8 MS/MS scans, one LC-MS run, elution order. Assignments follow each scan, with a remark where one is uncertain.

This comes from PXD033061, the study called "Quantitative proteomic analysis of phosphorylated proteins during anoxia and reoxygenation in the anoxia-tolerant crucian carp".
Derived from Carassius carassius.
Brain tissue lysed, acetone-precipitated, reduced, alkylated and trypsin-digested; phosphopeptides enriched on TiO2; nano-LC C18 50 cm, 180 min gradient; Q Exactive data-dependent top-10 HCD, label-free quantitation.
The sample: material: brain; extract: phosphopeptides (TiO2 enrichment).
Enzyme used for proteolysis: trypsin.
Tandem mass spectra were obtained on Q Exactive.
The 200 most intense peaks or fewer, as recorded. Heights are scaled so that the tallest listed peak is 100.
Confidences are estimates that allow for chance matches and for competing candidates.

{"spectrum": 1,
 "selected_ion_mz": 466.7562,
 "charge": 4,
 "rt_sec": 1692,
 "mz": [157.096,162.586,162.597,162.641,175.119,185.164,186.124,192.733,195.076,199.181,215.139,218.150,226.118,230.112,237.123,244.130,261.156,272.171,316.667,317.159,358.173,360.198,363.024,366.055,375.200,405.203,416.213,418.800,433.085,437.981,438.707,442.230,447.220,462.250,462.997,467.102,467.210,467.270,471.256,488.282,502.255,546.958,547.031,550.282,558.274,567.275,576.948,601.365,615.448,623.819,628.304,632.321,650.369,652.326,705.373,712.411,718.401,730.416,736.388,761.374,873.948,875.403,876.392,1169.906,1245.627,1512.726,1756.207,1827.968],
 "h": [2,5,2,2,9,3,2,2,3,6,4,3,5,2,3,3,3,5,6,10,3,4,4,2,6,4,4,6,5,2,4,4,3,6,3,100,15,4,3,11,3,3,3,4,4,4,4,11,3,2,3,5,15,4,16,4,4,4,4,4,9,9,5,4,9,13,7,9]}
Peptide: QHRLDQDKIEILNNK
Estimated confidence: strong, 90%
Chemical formula: C79H134N26O26 | Order not shown by the fragments: Q1-D7, K8-I9, N14-K15
Labelled peaks:
- y2-NH3, 244.130
- y2, 261.156
- b5-H2O++, 316.667
- b5-NH3++, 317.159
- y3-NH3, 358.173
- y3, 375.200
- b3-NH3, 405.203
- b7-NH3++, 438.707
- b7++, 447.220
- prec-H2O++++, 462.250
- y4-NH3, 471.256
- y4, 488.282
- b8-H2O++, 502.255
- y5, 601.365
- b10-NH3++, 623.819
- b10++, 632.321
- y6-H2O, 712.411
- y6, 730.416
- b6-NH3, 761.374
- b7-H2O, 875.403
- b7-NH3, 876.392
- b10-H2O, 1245.627

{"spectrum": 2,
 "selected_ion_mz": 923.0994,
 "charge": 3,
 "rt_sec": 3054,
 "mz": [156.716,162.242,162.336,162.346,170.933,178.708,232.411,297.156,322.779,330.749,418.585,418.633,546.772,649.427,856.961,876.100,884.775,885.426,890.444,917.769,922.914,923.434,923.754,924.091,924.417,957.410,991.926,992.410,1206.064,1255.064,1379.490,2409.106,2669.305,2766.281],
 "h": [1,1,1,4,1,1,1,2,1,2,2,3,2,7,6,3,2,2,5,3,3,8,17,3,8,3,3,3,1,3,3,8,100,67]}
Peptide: no confident match

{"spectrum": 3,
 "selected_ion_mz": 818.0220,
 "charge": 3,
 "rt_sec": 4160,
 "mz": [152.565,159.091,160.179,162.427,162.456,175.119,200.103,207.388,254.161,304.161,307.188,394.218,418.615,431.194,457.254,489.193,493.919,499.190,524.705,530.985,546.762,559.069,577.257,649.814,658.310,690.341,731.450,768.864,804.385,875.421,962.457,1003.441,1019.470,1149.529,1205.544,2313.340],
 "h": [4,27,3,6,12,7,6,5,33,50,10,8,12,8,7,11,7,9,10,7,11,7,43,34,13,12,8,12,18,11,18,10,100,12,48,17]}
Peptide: unknown

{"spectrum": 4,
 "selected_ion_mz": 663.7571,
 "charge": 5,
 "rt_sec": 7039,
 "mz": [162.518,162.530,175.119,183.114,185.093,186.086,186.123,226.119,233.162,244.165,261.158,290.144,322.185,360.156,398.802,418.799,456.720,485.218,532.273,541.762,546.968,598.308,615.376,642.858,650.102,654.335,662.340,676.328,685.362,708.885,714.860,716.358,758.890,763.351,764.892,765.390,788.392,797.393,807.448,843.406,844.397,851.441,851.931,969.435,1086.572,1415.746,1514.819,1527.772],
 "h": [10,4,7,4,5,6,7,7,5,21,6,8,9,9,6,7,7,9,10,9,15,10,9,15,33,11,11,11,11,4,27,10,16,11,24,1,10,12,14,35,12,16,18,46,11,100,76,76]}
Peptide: DKLTLGKPLGEGC[+57.0215]FGQVVMAEALGIDKDKPK
Estimated confidence: strong, 90%
Chemical formula: C146H244N38O45S2 | Order not shown by the fragments: D1-C13, G15-Q16, A20-D26, K27-K29, P30-K31
Labelled peaks:
- GQ internal, 186.086
- GK internal, 186.123
- b2-H2O, 226.119
- y2, 244.165
- y5, 615.376
- y12++, 642.858
- b13++, 685.362
- b14++, 758.890
- y15++, 807.448
- b16++, 851.441
- y13, 1415.746
- y14, 1514.819
- b29-NH3++, 1527.772

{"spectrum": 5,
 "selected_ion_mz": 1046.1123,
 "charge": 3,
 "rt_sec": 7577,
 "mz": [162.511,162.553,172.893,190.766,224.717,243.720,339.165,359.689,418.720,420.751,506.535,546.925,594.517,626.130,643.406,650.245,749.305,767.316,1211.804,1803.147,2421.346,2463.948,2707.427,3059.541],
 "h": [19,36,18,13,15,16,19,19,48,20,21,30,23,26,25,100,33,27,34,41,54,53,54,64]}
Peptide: no reliable match

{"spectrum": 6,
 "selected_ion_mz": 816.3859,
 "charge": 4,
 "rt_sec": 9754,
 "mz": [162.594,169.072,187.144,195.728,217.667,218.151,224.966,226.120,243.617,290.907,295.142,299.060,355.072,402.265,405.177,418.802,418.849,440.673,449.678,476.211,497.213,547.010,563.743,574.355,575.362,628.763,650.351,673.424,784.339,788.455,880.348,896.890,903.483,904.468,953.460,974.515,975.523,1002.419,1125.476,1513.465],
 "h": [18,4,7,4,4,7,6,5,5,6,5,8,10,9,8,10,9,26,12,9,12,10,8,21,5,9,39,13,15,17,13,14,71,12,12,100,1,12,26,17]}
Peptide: HSHMSSSGSINMLES[+79.9663]PQLATLADDVTAALAK
Estimated confidence: moderate, 80%
Labelled peaks:
- y2, 218.151
- PQ internal, 226.120
- y4, 402.265
- b9-H2O++, 440.673
- b9++, 449.678
- b10-H2O++, 497.213
- y6, 574.355
- y6 13C, 575.362
- b12++, 628.763
- y7, 673.424
- b15-H3PO4++, 784.339
- y8, 788.455
- b9-H2O, 880.348
- b17-H3PO4++, 896.890
- y9, 903.483
- y10, 974.515
- y10 13C, 975.523
- b18++, 1002.419
- b11, 1125.476

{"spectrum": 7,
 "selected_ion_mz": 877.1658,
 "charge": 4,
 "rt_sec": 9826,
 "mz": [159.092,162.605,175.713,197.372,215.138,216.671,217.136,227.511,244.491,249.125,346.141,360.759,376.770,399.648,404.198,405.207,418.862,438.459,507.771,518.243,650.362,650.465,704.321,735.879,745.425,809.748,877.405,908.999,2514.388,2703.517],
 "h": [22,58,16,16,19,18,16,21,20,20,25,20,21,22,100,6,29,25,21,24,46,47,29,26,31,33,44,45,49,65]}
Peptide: GALQYLVPILTQTLTKQDENDDDDDWNPC[+57.0215]K
Estimated confidence: weak, 60%
Labelled peaks:
- imm. W, 159.092
- y3, 404.198
- y4, 518.243
- y5, 704.321
- b7, 745.425

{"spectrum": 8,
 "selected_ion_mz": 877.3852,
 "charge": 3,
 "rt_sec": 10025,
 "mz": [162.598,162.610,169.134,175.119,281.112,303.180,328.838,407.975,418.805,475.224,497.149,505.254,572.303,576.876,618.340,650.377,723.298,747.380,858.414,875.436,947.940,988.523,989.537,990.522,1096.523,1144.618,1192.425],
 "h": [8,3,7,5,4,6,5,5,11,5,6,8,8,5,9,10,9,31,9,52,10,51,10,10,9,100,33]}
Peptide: no confident match